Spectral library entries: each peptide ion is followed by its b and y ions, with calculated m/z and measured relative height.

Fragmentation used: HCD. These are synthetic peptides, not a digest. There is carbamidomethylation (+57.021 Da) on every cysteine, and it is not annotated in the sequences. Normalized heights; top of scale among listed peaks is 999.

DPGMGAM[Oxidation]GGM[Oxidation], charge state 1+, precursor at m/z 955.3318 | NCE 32
(166.053, 230) y1
(223.075, 260) y2
(270.108, 450) b3
(280.096, 400) y3
(427.132, 999) y4
(458.170, 370) b5
(498.169, 270) y5
(529.208, 689) b6
(555.190, 549) y6
(676.243, 749) b7
(743.252, 280) y8
(790.286, 270) b9
(840.305, 230) y9

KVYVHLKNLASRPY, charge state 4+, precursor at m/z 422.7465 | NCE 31
(182.081, 40) y1
(228.171, 10) b2
(279.134, 160) y2
(314.184, 30) b5++
(316.847, 60) y8+++
(354.542, 30) y9+++
(365.894, 10) b9+++
(370.726, 10) b6++
(391.234, 20) b3
(434.774, 20) b7++
(435.235, 50) y3
(474.767, 40) y8++
(487.605, 10) y12+++
(490.302, 30) b4
(491.795, 40) b8++
(520.628, 20) y13+++
(522.267, 999) y4
(531.309, 30) y9++
(548.337, 20) b9++
(593.304, 370) y5
(599.838, 50) y10++
(627.361, 20) b5
(649.372, 30) y11++
(706.388, 50) y6
(730.904, 20) y12++
(740.445, 20) b6
(820.431, 30) y7
(948.526, 10) y8

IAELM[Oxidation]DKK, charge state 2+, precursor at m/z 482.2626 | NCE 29
(147.113, 221) y1
(185.128, 597) b2
(275.208, 350) y2
(314.171, 182) b3
(325.681, 78) y5++
(425.721, 441) y7++
(427.255, 13) b4
(537.270, 143) y4
(650.354, 363) y5
(689.317, 52) b6
(779.397, 882) y6
(850.434, 999) y7

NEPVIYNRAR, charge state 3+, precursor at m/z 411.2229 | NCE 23
(244.093, 120) b2
(340.185, 50) y5++
(396.727, 110) y6++
(446.262, 130) y7++
(494.788, 999) y8++
(559.309, 20) y9++

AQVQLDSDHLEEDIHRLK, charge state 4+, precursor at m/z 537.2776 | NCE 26
(147.113, 10) y1
(200.103, 659) b2
(277.182, 20) y4++
(299.171, 110) b3
(333.724, 230) y5++
(416.298, 20) y3
(427.230, 20) b4
(497.923, 100) y12+++
(536.266, 110) y13+++
(553.357, 40) y4
(573.960, 240) y14+++
(576.822, 50) y9++
(616.646, 220) y15+++
(645.352, 70) y10++
(649.669, 779) y16+++
(666.441, 20) y5
(702.865, 50) y11++
(740.831, 20) b13++
(746.381, 150) y12++
(803.895, 360) y13++
(860.437, 999) y14++
(924.466, 70) y15++

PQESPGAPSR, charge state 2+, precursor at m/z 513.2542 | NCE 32
(175.119, 320) y1
(226.119, 519) b2
(292.661, 190) y6++
(355.161, 320) b3
(359.204, 150) y3
(442.193, 130) b4
(584.315, 789) y6
(671.347, 519) y7
(800.390, 999) y8
(928.448, 330) y9

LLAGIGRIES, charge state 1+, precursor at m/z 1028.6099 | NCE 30
(227.175, 70) b2
(355.234, 310) b4
(468.318, 100) b5
(504.278, 60) y4
(561.299, 70) y5
(681.441, 500) b7
(731.405, 100) y7
(794.525, 70) b8
(802.442, 100) y8
(915.526, 50) y9
(923.567, 999) b9

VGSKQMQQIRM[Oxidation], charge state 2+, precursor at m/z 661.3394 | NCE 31
(157.097, 83) b2
(166.053, 250) y1
(322.154, 500) y2
(372.224, 166) b4
(435.238, 250) y3
(500.283, 500) b5
(539.778, 416) y8++
(563.297, 333) y4
(578.816, 333) b10++
(583.294, 583) y9++
(611.805, 749) y10++
(631.323, 250) b6
(691.356, 500) y5
(759.382, 250) b7
(822.396, 916) y6
(887.440, 250) b8
(950.455, 999) y7
(1000.524, 166) b9

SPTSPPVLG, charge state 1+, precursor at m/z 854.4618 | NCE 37
(185.092, 150) b2
(189.123, 50) y2
(286.140, 50) b3
(288.192, 20) y3
(373.172, 30) b4
(385.245, 250) y4
(470.225, 20) b5
(482.297, 999) y5
(666.346, 10) b7

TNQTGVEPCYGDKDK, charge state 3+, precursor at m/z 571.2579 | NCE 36
(147.113, 90) y1
(216.098, 270) b2
(262.140, 140) y2
(344.156, 90) b3
(363.177, 30) y6++
(390.235, 240) y3
(443.192, 50) y7++
(445.204, 10) b4
(491.719, 509) y8++
(502.226, 30) b5
(505.262, 60) y4
(562.283, 400) y5
(601.294, 30) b6
(634.285, 50) y11++
(684.809, 30) y12++
(725.346, 430) y6
(730.337, 10) b7
(885.377, 250) y7
(982.430, 999) y8
(1111.472, 100) y9
(1210.541, 20) y10
(1267.562, 50) y11

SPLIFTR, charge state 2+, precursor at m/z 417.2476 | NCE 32
(175.119, 420) y1
(185.092, 290) b2
(276.167, 90) y2
(298.176, 150) b3
(373.732, 110) y6++
(423.235, 579) y3
(536.319, 999) y4
(649.403, 809) y5
(746.456, 50) y6

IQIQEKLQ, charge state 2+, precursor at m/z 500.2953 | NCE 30
(147.076, 140) y1
(242.150, 999) b2
(260.160, 60) y2
(323.182, 50) y5++
(355.234, 80) b3
(379.724, 60) y6++
(388.255, 160) y3
(443.753, 100) y7++
(483.293, 50) b4
(517.298, 250) y4
(645.357, 300) y5
(740.430, 50) b6
(758.441, 729) y6
(853.514, 30) b7